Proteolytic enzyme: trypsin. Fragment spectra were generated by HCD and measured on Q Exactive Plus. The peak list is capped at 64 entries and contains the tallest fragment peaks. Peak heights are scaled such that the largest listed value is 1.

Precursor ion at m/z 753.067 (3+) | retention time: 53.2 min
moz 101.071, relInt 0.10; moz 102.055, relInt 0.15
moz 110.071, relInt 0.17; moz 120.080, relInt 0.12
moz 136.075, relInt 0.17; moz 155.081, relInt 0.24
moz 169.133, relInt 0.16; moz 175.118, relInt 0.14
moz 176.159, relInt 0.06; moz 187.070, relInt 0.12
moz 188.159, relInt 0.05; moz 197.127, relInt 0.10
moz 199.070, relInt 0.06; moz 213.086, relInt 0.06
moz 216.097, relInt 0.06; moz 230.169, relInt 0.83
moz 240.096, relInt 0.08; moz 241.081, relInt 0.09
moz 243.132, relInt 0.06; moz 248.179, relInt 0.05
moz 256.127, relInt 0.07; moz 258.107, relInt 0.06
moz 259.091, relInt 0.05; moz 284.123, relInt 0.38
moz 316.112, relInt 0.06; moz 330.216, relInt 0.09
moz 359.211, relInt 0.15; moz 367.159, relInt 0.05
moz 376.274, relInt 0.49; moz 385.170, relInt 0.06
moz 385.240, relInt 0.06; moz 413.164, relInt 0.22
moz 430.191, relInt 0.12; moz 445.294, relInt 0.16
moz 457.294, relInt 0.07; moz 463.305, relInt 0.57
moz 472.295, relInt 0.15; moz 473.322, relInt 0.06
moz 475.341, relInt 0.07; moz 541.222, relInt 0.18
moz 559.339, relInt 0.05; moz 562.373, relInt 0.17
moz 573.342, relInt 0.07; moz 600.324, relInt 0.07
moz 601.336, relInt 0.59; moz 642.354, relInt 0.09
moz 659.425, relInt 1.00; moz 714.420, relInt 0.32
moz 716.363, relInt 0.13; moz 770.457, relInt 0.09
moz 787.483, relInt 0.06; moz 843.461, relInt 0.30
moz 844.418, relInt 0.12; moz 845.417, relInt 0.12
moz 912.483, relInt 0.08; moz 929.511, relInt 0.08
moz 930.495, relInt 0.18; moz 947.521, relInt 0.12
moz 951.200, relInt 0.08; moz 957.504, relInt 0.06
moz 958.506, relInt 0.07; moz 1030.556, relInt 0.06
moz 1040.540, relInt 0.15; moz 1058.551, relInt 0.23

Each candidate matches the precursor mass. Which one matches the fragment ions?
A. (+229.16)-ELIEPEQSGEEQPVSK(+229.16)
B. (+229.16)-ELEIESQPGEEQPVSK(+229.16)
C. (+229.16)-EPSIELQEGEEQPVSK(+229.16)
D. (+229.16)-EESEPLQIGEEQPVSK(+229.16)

B, which is (+229.16)-ELEIESQPGEEQPVSK(+229.16). b and y ions matched: 9 for A, 14 for B, 7 for C and 7 for D.

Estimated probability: 0.99
Assigned peaks: 376.274 y1, 463.305 y2, 562.373 y3, 659.425 y4, 330.216 y4²⁺, 787.483 y5, 600.324 y9²⁺, 359.211 b1, 472.295 b2, 601.336 b3, 714.420 b4, 843.461 b5, 930.495 b6, 1058.551 b7, 445.294 y2-H2O, 770.457 y5-NH3, 385.240 y5-H2O²⁺, 912.483 b6-H2O, 1040.540 b7-H2O, 573.342 a3, 1030.556 a7, 155.081 int(PG), 169.133 int(PV-CO), 187.070 int(GE), 197.127 int(PV), 216.097 int(SQ), 240.096 int(EQ-H2O), 241.081 int(EE-H2O), 243.132 int(LE), 258.107 int(EQ), 259.091 int(EE), 284.123 int(PGE), 316.112 int(GEE), 413.164 int(PGEE), 541.222 int(PGEEQ), 101.071 Q immonium, 102.055 E immonium, 230.169 tag ion